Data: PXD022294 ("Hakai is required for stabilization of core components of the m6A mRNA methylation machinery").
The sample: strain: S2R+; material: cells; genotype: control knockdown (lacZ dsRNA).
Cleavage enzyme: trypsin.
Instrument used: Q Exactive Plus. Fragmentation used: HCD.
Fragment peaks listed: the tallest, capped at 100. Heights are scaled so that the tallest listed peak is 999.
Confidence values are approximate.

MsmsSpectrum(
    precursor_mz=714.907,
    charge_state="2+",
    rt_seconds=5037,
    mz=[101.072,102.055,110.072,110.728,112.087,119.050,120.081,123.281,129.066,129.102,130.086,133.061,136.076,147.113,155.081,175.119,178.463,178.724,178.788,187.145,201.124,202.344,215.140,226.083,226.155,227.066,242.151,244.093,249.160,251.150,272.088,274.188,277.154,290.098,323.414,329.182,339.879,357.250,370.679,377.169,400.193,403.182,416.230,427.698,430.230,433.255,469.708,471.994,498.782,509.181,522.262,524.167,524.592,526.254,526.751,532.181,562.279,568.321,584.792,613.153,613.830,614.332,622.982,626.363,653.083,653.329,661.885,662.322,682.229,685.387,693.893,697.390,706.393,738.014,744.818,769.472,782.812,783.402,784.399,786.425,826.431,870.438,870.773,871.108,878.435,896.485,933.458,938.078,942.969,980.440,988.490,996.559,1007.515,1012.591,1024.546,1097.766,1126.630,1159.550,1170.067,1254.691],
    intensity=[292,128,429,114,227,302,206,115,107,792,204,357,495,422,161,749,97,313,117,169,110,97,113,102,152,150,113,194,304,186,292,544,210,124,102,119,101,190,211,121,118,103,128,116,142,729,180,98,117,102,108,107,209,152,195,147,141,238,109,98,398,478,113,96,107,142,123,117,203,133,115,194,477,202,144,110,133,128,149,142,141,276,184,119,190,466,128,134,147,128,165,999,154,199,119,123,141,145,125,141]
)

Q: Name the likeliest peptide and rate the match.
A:
1. YIRPLQQINQR (near certain)

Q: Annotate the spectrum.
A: 101.07 [immonium Q], 112.09 [immonium R-NH3], 136.08 [immonium Y], 175.12 [y1], 249.16 [a2], 277.15 [b2], 400.19 [y3-NH3], 416.23 [b3-NH3], 433.26 [b3], 498.78 [y8^2+], 568.32 [y9-NH3^2+], 626.36 [b5-NH3], 706.39 [p-NH3^2+], 786.43 [y6], 996.56 [y8], 1012.59 [b8], 1126.63 [b9], 1254.69 [b10]